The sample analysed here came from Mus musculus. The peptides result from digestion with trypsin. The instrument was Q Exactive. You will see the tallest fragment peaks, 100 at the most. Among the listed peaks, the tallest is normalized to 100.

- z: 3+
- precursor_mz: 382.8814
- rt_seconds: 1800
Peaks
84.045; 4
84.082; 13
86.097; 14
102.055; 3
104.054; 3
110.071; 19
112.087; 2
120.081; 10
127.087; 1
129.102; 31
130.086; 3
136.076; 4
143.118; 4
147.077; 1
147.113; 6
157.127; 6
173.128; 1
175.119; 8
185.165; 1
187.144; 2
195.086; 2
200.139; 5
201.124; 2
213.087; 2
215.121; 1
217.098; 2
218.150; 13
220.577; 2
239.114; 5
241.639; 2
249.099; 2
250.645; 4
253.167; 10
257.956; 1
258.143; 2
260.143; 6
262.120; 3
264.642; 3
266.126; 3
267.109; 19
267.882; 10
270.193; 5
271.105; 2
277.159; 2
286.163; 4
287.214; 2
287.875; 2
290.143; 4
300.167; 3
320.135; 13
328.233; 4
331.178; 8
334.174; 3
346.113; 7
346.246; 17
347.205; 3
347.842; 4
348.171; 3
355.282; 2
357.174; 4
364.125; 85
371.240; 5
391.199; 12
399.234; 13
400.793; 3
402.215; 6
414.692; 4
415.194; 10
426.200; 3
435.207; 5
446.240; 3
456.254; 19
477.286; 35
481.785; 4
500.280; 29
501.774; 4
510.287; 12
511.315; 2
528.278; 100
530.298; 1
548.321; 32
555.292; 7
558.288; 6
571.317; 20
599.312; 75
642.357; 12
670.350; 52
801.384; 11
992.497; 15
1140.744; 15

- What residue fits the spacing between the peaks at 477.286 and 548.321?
  The match is alanine (A): gap 71.035, residue mass 71.037.

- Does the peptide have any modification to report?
  The answer is no.

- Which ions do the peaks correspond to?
  147.113: y1 | 218.150: y2 | 346.246: y3 | 477.286: y4 | 548.321: y5 | 270.193: b2 | 399.234: b3 | 528.278: b4 | 264.642: b4++ | 599.312: b5 | 670.350: b6 | 801.384: b7 | 129.102: y1-H2O | 130.086: y1-NH3 | 200.139: y2-H2O | 201.124: y2-NH3 | 328.233: y3-H2O | 253.167: b2-NH3 | 127.087: b2-NH3++ | 371.240: a3 | 500.280: a4 | 571.317: a5 | 642.357: a6 | 260.143: internal-MK | 331.178: internal-AMK | 402.215: internal-AAMK | 415.194: internal-REE | 84.045: immonium E-H2O | 84.082: immonium K-NH3 | 86.097: immonium L/I | 102.055: immonium E | 104.054: immonium M | 112.087: immonium R-NH3

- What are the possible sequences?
  LREEAAMKAK (0.99)

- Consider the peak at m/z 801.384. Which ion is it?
  mz=801.384; ion=b7; description=the first 7 residues (LREEAAM), charge 1+